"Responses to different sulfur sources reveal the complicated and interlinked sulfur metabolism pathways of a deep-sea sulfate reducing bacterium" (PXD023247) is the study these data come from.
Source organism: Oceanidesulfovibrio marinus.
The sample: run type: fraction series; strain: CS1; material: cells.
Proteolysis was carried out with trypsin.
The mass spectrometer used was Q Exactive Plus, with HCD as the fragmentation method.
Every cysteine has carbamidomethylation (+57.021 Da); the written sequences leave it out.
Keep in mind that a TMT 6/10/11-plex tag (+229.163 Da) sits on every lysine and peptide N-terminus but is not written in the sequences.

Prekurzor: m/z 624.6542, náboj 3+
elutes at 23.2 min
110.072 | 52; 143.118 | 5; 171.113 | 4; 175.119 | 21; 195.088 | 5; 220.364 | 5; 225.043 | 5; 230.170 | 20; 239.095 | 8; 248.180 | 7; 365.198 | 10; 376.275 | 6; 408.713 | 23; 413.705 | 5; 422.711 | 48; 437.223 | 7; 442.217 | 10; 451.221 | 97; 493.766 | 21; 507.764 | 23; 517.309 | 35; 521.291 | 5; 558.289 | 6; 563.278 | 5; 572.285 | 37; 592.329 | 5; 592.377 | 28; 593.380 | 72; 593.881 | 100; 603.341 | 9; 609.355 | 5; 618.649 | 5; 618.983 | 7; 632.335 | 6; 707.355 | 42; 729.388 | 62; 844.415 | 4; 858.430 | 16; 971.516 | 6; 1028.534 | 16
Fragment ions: y1 +R = 175.119, y5 = 517.309, y6 +D = 632.335, y7 +P = 729.388, y7^2+ = 365.198, y8 +E = 858.430, y9 +L = 971.516, y10 +G = 1028.534, b2 +YQ = 521.291, b3 +A = 592.329, b4 +D = 707.355, b5 +H = 844.415, b5^2+ = 422.711, b6^2+ +G = 451.221, b7^2+ +L = 507.764, b8^2+ +E = 572.285, b5-18^2+ = 413.705, b6-18^2+ = 442.217, b8-18^2+ = 563.278, p-18^3+ = 618.649, p-17^3+ = 618.983, internal GL-28 = 143.118, internal GL = 171.113, internal HG = 195.088, immonium H = 110.072, whole tag = 230.170
Suggested sequence: YQADHGLEPDGLATR
Probability correct: 0.99
Alternatives: none
Modifications: only the fixed ones | Precursor mass error: +1.7 ppm | Matched intensity: 65% | Bonds covered: 10 of 14 | Order not fixed by the main ion series: Y1-Q2, G11-T14